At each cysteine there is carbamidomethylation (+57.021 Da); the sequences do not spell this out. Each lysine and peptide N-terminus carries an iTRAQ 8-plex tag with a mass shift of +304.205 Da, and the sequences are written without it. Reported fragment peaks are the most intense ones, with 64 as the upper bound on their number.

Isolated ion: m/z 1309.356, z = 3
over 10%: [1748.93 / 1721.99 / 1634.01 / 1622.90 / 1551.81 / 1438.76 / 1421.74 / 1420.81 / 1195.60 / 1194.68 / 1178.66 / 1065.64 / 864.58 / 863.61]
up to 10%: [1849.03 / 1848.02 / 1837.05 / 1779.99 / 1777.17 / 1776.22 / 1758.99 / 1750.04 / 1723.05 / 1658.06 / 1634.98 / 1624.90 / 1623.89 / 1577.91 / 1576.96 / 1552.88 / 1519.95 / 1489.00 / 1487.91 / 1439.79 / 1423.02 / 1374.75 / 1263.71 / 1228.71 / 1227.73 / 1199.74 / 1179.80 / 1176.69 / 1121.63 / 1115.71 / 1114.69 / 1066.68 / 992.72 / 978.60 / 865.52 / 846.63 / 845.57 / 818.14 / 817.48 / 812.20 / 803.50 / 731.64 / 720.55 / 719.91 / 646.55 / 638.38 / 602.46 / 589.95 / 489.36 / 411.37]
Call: ALLENM[+15.9949]EGLFLAVDEIVDGGVILESDPQQVVHR
Estimated probability: 99%
PTMs: oxidation on M6 | Intensity explained: 79% | Bond coverage: 25 of 32 | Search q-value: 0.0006 | Measured neutral mass: 3925.046 Da
Assignments: 411.37 = y3; 489.36 = b2; 602.46 = b3; 638.38 = y5; 731.64 = b4; 845.57 = b5; 846.63 = b5 isotope; 863.61 = y7; 864.58 = y7 isotope; 978.60 = y8; 992.72 = b6; 1065.64 = y9; 1066.68 = y9 isotope; 1121.63 = b7; 1176.69 = y10-H2O; 1178.66 = b8; 1179.80 = b8 isotope; 1194.68 = y10; 1195.60 = y10 isotope; 1263.71 = a9; 1374.75 = y25++; 1420.81 = y12; 1438.76 = b10; 1439.79 = b10 isotope; 1519.95 = y13; 1551.81 = b11; 1552.88 = b11 isotope; 1576.96 = y14; 1577.91 = y14 isotope; 1622.90 = b12; 1623.89 = b12 isotope; 1634.01 = y15; 1634.98 = y15 isotope; 1721.99 = b13; 1723.05 = b13 isotope; 1748.93 = y16; 1750.04 = y16 isotope; 1776.22 = y32++; 1837.05 = b14; 1848.02 = y17; 1849.03 = y17 isotope

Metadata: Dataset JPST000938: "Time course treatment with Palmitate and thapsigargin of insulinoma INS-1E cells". The sample material stems from Rattus rattus. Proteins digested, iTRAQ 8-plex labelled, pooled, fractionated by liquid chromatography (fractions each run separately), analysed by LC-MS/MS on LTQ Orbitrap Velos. The proteins had been digested by trypsin. MS instrument: LTQ Orbitrap Velos | fragmentation: CID. Fragment masses are of low resolution, good to about 0.5 m/z.